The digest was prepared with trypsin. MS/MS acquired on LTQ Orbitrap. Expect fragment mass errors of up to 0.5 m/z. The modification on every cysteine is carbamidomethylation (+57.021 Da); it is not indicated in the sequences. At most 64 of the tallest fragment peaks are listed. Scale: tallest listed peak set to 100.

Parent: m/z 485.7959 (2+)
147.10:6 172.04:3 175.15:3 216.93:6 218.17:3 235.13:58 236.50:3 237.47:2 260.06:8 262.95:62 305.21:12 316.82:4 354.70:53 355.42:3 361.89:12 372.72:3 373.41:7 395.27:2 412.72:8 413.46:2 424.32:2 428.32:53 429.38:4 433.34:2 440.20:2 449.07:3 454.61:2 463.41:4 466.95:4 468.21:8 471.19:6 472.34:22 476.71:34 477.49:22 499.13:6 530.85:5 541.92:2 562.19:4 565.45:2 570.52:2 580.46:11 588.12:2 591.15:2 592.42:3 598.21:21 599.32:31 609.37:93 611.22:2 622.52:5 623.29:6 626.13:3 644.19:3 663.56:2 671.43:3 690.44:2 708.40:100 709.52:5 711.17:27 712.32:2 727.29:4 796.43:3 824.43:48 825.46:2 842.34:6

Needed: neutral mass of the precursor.
It comes to 969.577 Da, via (m/z − 1.00728) × 2.

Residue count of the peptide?
A total of 8 residues.

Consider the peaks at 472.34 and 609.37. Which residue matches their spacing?
Gap: 137.03 | Match: histidine (H) | Residue mass: 137.06

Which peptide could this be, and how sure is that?
DFVHVLLK (0.99)

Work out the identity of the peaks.
m/z 147.10: y1
m/z 235.13: a2
m/z 260.06: y2
m/z 262.95: b2
m/z 305.21: y5 2+
m/z 354.70: y6 2+
m/z 361.89: b3
m/z 412.72: b7 2+
m/z 428.32: y7 2+
m/z 472.34: y4
m/z 476.71: precursor-H2O 2+
m/z 499.13: b4
m/z 598.21: b5
m/z 609.37: y5
m/z 708.40: y6
m/z 709.52: y6 13C
m/z 711.17: b6
m/z 712.32: b6 13C
m/z 824.43: b7
m/z 825.46: b7 13C